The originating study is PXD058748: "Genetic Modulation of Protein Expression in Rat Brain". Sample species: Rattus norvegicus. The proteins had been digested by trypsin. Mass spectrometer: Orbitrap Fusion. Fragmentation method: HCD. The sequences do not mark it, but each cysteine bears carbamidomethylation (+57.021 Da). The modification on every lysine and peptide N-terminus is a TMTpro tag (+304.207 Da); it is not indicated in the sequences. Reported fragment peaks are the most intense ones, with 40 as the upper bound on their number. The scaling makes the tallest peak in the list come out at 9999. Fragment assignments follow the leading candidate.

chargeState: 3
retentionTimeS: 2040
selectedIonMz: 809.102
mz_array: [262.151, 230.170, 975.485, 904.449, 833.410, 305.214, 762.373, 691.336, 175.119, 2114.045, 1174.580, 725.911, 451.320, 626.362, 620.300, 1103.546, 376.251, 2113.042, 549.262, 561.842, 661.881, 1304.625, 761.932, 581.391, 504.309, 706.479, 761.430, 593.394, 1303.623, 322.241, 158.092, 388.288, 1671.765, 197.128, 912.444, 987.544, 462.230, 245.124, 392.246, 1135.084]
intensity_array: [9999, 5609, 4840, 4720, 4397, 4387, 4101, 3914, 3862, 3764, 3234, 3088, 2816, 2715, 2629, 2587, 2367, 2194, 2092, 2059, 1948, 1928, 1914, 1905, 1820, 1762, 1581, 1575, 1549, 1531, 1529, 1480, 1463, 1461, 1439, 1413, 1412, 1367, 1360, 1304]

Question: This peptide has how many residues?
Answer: Number of residues: 18.

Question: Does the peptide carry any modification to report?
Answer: No, nothing to report.

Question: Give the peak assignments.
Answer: 175.119: y1, 262.151: y2, 462.230: y4, 549.262: y5, 620.300: y6, 691.336: y7, 762.373: y8, 833.410: y9, 904.449: y10, 975.485: y11, 1103.546: y12, 1174.580: y13, 1303.623: y14, 561.842: b4++, 626.362: b5++, 661.881: b6++, 725.911: b7++, 761.430: b8++, 158.092: y1-NH3, 245.124: y2-NH3, 1671.765: y17-NH3, 305.214: cleaved tag, 761.932: b8++ isotope, 1304.625: y14 isotope

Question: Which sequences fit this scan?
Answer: KQQEEAQAAAAAASAESR [99%]

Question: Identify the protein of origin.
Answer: Sodium channel protein type 2 subunit alpha (Scn2a, P04775), residues 455 to 472; it is shared, with other genes numbering 1.

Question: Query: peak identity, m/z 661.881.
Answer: Identity of m/z 661.881: b6++ - the first 6 residues (KQQEEA), charge 2+.

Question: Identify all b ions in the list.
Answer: b4, b5, b6, b7 and b8.